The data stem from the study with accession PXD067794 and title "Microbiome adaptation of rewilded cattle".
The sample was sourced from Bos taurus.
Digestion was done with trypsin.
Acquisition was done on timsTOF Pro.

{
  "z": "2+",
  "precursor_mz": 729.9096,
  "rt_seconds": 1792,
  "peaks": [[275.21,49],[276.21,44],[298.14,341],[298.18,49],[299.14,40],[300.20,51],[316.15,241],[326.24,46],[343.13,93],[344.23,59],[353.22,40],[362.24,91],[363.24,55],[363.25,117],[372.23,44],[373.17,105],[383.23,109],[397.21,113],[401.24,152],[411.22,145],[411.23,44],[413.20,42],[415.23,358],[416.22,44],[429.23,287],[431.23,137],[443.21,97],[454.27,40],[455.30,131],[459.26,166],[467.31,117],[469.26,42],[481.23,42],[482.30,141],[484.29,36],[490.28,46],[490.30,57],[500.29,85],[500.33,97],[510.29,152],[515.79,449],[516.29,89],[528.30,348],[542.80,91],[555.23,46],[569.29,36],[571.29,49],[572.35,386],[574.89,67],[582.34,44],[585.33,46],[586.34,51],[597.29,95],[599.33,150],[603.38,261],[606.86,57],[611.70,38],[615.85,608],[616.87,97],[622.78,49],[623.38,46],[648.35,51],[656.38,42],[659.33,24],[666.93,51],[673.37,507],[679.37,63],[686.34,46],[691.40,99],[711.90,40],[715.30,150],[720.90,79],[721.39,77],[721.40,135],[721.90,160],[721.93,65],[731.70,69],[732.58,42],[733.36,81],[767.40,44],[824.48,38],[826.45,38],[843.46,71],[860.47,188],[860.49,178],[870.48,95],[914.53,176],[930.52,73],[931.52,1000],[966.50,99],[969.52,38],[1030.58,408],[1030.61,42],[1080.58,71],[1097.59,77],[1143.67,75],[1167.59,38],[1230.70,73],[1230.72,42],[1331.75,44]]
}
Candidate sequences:
1. LDSLVAEQLQSKK (confidence 99%)
Monoisotopic mass: 1457.8090 Da
Bond coverage: 10 of 12
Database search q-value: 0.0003
Species: Bos taurus
Neutral mass: 1457.805 Da
Order not fixed by the main ion series: E7-Q8
Annotated peaks:
931.52	y8
615.85	y11^2
673.37	y12^2
515.79	y9^2
1030.58	y9
572.35	y10^2
528.30	b5
298.14	b3-18
429.23	b4
603.38	y5
316.15	b3
860.49	y7
401.24	a4
510.29	b5-18
599.33	b6
411.22	b4-18
721.40	prec-17^2
362.24	y3
720.90	prec-18^2
1097.59	b10
1143.67	y10
1230.70	y11
843.46	y7-17
1080.58	b10-17
344.23	y3-18
490.30	y4
606.86	y11-18^2
648.35	b12-17^2
275.21	y2
969.52	b9
1167.59	b11-17